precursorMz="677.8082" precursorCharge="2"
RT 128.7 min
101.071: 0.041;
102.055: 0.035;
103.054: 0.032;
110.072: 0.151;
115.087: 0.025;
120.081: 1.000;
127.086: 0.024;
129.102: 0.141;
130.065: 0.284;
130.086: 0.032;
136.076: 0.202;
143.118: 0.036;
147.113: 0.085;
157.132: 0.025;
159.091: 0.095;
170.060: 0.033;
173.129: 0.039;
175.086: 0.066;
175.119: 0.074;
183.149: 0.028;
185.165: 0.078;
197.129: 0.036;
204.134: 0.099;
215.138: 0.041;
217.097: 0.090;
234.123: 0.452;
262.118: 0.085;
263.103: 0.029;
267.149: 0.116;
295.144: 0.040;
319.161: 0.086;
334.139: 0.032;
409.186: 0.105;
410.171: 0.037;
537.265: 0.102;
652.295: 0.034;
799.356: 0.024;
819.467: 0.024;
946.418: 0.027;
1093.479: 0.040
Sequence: NFFFFDAFDGK
Conf.: very high
Theoretical neutral mass: 1353.6030 Da
Precursor mass error: -0.8 ppm
Matched intensity: 63%
Backbone bonds with an ion: 8 of 10
Neutral mass: 1353.602 Da
Annotation:
120.081,imm F
129.102,y1-H2O
130.086,y1-NH3
147.113,y1
204.134,y2
234.123,a2
262.118,b2
263.103,FD internal
267.149,FF-CO internal
295.144,FF internal
319.161,y3
334.139,FDA internal
409.186,b3
410.171,FFD internal
537.265,y5
652.295,y6
799.356,y7
946.418,y8

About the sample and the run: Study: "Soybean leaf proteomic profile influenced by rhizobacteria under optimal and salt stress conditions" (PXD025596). The sample was taken from Glycine max. Experimental condition: material: leaf; setting: growth chamber, vermiculite; time: 28 days after planting. enzyme=trypsin. The experiment used Q Exactive HF as its mass spectrometer.